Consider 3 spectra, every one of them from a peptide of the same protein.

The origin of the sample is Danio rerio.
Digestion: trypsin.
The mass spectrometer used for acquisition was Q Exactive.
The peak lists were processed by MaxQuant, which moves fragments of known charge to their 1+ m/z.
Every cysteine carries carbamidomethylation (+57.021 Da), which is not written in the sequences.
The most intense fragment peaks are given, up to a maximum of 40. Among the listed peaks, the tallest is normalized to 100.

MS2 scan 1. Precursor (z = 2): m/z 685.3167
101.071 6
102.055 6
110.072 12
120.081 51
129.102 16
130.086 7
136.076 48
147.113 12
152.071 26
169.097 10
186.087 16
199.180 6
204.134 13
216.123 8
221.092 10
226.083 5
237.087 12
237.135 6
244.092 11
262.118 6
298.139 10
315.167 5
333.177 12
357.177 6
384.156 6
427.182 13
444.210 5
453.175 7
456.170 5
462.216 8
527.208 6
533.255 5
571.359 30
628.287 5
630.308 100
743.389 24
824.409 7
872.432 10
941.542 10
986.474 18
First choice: YGYNELPAEEGK (confident, 99%)
Labelled peaks: [(102.06, "imm. E"), (129.10, "y1-H2O"), (130.09, "y1-NH3"), (136.08, "imm. Y"), (147.11, "y1"), (169.10, "int PA"), (204.13, "y2"), (221.09, "b2"), (226.08, "int NE-H2O"), (244.09, "int NE"), (298.14, "int PAE"), (315.17, "y3-H2O"), (333.18, "y3"), (357.18, "int NEL"), (384.16, "b3"), (427.18, "int PAEE"), (444.21, "y4-H2O"), (462.22, "y4"), (533.26, "y5"), (630.31, "y6"), (743.39, "y7"), (872.43, "y8"), (986.47, "y9")]

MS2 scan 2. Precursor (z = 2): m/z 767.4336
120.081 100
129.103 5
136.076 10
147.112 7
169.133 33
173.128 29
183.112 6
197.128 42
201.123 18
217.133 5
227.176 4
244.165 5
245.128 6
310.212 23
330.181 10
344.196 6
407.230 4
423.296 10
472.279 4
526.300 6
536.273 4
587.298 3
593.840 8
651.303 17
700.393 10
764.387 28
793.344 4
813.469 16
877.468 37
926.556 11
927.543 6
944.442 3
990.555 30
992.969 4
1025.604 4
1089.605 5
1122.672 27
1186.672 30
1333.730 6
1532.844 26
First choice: LSFPVILIDEM[Oxidation]LK (confident, 99%)
Labelled peaks: [(120.08, "imm. F"), (129.10, "y1-H2O"), (147.11, "y1"), (169.13, "int PV-CO"), (173.13, "a2"), (183.11, "b2-H2O"), (197.13, "int PV"), (201.12, "b2"), (217.13, "int FP-CO"), (227.18, "int IL"), (245.13, "int FP"), (310.21, "int PVI"), (330.18, "b3-H2O"), (344.20, "int FPV"), (407.23, "y3"), (423.30, "int PVIL"), (472.28, "y4-CH4SO"), (526.30, "b5-H2O"), (536.27, "y4"), (587.30, "y5-CH4SO"), (593.84, "y10²⁺"), (651.30, "y5"), (764.39, "y6"), (813.47, "y7-CH4SO"), (877.47, "y7"), (926.56, "y8-CH4SO"), (990.56, "y8"), (1122.67, "y10-CH4SO"), (1186.67, "y10"), (1333.73, "y11")]

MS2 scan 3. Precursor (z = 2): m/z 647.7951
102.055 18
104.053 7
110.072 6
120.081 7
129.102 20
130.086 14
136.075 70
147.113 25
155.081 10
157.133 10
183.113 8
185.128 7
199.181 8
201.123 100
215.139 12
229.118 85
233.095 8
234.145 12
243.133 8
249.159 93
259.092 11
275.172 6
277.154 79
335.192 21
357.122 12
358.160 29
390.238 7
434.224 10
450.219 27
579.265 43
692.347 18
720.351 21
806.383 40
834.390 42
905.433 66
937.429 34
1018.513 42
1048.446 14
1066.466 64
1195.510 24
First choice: VEEMNLEDSTK (confident, 99%)
Labelled peaks: [(102.06, "imm. E"), (104.05, "imm. M"), (129.10, "y1-H2O"), (130.09, "y1-NH3"), (147.11, "y1"), (201.12, "a2"), (215.14, "int LE-CO"), (229.12, "b2"), (243.13, "int LE"), (259.09, "int EE"), (335.19, "y3"), (358.16, "b3"), (450.22, "y4"), (579.27, "y5"), (692.35, "y6"), (806.38, "y7"), (937.43, "y8"), (1066.47, "y9"), (1195.51, "y10")]

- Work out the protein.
  Calcium-transporting ATPase (atp2a1l, A0A2R8RK22).

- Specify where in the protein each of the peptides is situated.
  YGYNELPAEEGK (36-47), VEEMNLEDSTK (570-580), LSFPVILIDEMLK (970-982).

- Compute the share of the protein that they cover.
  36 of 993 residues, which is 4%.